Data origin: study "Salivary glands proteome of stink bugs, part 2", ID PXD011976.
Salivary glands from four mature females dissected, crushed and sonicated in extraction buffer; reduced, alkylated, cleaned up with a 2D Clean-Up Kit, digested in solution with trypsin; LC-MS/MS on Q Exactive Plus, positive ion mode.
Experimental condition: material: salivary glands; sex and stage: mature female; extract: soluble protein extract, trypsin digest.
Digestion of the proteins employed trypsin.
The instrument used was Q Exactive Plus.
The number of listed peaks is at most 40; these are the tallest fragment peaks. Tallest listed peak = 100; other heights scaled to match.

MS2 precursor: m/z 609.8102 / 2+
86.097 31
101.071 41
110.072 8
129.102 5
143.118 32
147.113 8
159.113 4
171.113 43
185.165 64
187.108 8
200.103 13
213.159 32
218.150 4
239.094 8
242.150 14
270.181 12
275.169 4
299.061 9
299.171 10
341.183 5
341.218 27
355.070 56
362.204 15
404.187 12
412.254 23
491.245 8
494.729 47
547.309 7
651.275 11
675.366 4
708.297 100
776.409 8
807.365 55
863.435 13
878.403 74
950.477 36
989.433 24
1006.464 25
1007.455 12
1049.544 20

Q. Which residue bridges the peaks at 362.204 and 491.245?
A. Measured gap 129.041 versus residue mass 129.043: a match to glutamate (E).

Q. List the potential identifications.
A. VLQAVGC(cam)ESGAK
Probability correct: 99%

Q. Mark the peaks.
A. 86.097 is immonium L/I | 101.071 is immonium Q | 129.102 is y1-H2O | 147.113 is y1 | 185.165 is a2 | 200.103 is internal QA | 213.159 is b2 | 218.150 is y2 | 242.150 is internal LQ | 275.169 is y3 | 299.171 is internal QAV | 341.218 is b3 | 362.204 is y4 | 404.187 is y8++ | 412.254 is b4 | 491.245 is y5 | 494.729 is y10-H2O++ | 651.275 is y6 | 708.297 is y7 | 807.365 is y8 | 878.403 is y9 | 989.433 is y10-NH3 | 1006.464 is y10
Looks chimeric with: AVVSSTQSEIAK, 2+, precursor 610.33. Ions: 171.113 is b2 | 270.181 is b3 | 547.309 is y5 | 675.366 is y6 | 776.409 is y7 | 950.477 is y9 | 1049.544 is y10